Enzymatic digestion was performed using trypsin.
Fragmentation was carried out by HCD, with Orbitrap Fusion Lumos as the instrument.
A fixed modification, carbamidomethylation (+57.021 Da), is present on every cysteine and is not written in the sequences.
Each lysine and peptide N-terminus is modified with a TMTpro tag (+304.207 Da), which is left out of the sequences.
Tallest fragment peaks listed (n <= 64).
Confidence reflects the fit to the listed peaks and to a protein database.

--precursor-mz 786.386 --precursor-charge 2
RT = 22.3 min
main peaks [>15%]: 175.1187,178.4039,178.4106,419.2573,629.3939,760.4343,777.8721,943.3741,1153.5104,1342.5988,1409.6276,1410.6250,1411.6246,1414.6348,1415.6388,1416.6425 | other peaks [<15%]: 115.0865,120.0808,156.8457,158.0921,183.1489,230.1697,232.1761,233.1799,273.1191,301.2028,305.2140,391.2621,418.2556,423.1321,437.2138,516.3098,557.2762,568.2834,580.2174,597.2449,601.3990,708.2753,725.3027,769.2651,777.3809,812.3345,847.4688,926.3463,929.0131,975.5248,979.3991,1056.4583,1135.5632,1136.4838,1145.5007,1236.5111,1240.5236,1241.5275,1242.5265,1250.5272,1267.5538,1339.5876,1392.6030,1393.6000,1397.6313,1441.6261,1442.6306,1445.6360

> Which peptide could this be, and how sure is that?
NPIMSQCFDR (firm)

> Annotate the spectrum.
  120.0808 Imm-F
  158.0921 y1-NH3+
  175.1187 y1+
  273.1191 y2-NH3+
  305.2140 intact tag
  391.2621 a1+
  419.2573 b1+
  423.1321 CFD internal
  437.2138 y3+
  516.3098 b2+
  557.2762 PIMSQ internal
  580.2174 y4-NH3+
  597.2449 y4+
  601.3990 a3+
  629.3939 b3+
  708.2753 y5-NH3+
  725.3027 y5+
  760.4343 b4+
  777.3809 precursor-H2O++
  777.8721 precursor-NH3++
  812.3345 y6+
  847.4688 b5+
  926.3463 y7-NH3+
  943.3741 y7+
  975.5248 b6+
  1056.4583 y8+
  1135.5632 b7+
  1136.4838 y9-NH3+
  1153.5104 y9+

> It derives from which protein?
Unconventional myosin-Ic (MYO1C, O00159), residues 579 to 588.

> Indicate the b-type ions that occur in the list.
b1, b2, b3, b4, b5, b6 and b7.